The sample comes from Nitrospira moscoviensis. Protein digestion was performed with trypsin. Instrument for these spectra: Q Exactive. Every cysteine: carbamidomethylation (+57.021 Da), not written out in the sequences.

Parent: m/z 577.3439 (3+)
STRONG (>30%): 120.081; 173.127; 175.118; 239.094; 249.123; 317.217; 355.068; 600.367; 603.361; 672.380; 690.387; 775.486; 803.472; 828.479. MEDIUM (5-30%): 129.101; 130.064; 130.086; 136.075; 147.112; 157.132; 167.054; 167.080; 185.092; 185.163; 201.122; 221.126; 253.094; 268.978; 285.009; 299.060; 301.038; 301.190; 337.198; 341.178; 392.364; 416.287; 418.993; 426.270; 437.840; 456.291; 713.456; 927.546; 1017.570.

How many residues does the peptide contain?
Residue count: 16.

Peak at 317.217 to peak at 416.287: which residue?
The gap is 99.070, which matches valine (V), residue mass 99.068.

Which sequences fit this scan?
RSLVFSLVDLPSVGIK
Confidence: 0.99

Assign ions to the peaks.
m/z 120.081: immonium F
m/z 129.101: y1-18
m/z 130.086: y1-17
m/z 147.112: y1
m/z 167.080: PS-18 internal
m/z 173.127: SL-28 internal
m/z 185.092: PS internal
m/z 201.122: SL internal
m/z 317.217: y3
m/z 341.178: PSVG internal
m/z 416.287: y4
m/z 456.291: b4
m/z 600.367: y6
m/z 603.361: b5
m/z 672.380: b6-18
m/z 690.387: b6
m/z 713.456: y7
m/z 803.472: b7
m/z 828.479: y8
m/z 927.546: y9
m/z 1017.570: b9

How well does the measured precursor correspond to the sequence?
Since the calculated m/z is 577.3452, the error works out to -2.3 ppm.

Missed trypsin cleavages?
The enzyme failed to cut after R1, giving a count of 1.